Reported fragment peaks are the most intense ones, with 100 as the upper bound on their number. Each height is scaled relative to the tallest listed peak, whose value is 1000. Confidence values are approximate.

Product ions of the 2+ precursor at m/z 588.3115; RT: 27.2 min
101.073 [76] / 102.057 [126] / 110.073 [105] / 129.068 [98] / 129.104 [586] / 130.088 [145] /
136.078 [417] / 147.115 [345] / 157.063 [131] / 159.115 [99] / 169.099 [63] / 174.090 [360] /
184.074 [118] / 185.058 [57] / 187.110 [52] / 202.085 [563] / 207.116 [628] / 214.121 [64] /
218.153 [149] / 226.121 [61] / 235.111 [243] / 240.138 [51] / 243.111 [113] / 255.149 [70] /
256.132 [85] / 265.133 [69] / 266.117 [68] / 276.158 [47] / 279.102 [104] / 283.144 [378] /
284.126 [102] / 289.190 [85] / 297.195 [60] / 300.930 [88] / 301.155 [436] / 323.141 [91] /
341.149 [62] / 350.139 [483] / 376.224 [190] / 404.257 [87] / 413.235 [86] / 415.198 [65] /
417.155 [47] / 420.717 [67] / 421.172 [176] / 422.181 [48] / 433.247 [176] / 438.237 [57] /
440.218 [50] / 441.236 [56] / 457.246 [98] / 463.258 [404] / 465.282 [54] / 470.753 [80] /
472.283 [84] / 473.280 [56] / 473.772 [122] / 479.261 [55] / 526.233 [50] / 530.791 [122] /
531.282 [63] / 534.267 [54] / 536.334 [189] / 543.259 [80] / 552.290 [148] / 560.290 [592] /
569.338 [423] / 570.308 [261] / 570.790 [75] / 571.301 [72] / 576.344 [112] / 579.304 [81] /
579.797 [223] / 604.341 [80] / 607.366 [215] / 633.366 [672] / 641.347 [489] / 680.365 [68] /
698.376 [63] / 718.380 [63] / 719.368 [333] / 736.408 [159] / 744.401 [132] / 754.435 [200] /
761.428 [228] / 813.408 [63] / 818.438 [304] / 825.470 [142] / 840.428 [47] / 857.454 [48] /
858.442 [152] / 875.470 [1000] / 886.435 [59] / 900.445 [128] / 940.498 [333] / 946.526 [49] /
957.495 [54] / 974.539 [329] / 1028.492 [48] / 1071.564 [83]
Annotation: 147.12 (y1), 218.15 (y2), 289.19 (y3), 376.22 (y4), 463.26 (y5), 576.34 (y6), 633.37 (y7), 761.43 (y8), 875.47 (y9), 438.24 (y9^2+), 974.54 (y10), 202.09 (b2), 301.16 (b3), 415.20 (b4), 543.26 (b5), 129.10 (y1-18), 130.09 (y1-17), 744.40 (y8-17), 857.45 (y9-18), 858.44 (y9-17), 479.26 (y10-17^2+), 184.07 (b2-18), 185.06 (b2-17), 283.14 (b3-18), 284.13 (b3-17), 526.23 (b5-17), 174.09 (a2), 579.30 (parent-18^2+), 579.80 (parent-17^2+), 101.07 (imm(Q))
First choice: NSVNQGISSAAK, probability 0.99
Modified residues: none; Calculated monoisotopic mass: 1174.5942 Da; Error: +12.1 ppm; Share of listed intensity explained: 43%; Cleavages seen: 10 of 11; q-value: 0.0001; From protein: Acyltransferase family protein (RAK27_05825, A0AAW9K1D4); Position in protein: 566-577; Species: Carnobacterium maltaromaticum; Stretches of unproven order: N1-S2

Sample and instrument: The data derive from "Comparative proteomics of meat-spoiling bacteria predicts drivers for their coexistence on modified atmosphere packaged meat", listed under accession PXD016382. Sample conditions: material: bacterial cells; medium: meat simulation medium; time: exponential growth phase. Protease: trypsin. Fragmentation by HCD; spectra measured on Q Exactive HF-X.